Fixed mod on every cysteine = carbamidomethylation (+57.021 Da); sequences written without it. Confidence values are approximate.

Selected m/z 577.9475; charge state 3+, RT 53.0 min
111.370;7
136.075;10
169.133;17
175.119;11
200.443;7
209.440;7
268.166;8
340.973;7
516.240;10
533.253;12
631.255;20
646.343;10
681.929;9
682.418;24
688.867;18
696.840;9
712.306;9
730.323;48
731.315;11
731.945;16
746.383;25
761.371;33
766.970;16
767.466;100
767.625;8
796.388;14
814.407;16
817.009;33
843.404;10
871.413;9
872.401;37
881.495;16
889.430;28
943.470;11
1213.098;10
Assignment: DKEEEVIQDIQEEK (confidence 90%)
Modified residues: none
Elemental formula: C72H118N18O31
Calculated mass: 1730.8210 Da
Error: -0.2 ppm
Explained intensity: 35%
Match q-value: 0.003
From protein: Erythrocyte membrane protein band 4.1-like 2 (Epb41l2, A0A0G2K162)
Position in protein: 166-179
Marked peaks: [(533.253, "y4"), (646.343, "y5"), (761.371, "y6"), (889.430, "y7"), (631.255, "b5"), (730.323, "b6"), (843.404, "b7"), (516.240, "y4-NH3"), (871.413, "y7-H2O"), (872.401, "y7-NH3"), (712.306, "b6-H2O")]

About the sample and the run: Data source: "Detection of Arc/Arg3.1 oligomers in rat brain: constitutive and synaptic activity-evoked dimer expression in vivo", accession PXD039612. Taxonomy: Rattus norvegicus. Digestion was done with trypsin. The measurements used Orbitrap Exploris 480 as the mass spectrometer and HCD for fragmentation.